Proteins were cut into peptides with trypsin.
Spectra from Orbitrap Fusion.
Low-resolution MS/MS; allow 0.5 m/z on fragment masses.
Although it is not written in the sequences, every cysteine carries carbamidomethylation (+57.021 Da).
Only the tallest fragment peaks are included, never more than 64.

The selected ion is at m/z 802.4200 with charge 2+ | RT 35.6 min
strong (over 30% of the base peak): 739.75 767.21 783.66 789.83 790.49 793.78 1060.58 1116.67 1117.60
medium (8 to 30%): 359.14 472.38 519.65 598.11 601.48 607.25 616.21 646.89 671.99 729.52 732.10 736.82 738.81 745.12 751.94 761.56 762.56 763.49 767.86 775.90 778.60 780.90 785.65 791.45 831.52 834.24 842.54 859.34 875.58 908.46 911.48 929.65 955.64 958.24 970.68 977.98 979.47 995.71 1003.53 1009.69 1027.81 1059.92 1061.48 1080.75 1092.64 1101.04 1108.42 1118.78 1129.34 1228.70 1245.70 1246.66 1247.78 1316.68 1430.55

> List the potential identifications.
EDIEFQLQELALR, confident, 99%

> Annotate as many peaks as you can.
359.14 is y3; 472.38 is y4; 601.48 is y5; 729.52 is y6; 793.78 is precursor-H2O++; 842.54 is y7; 875.58 is b7; 970.68 is y8; 1003.53 is b8; 1117.60 is y9; 1118.78 is y9 M+1; 1228.70 is y10-H2O or b10-NH3; 1245.70 is b10; 1246.66 is y10; 1247.78 is y10 M+1; 1316.68 is b11

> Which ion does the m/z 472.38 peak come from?
That peak, m/z 472.38, is y4: the last 4 residues (LALR), charge 1+.

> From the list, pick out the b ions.
b7, b8, b10 and b11.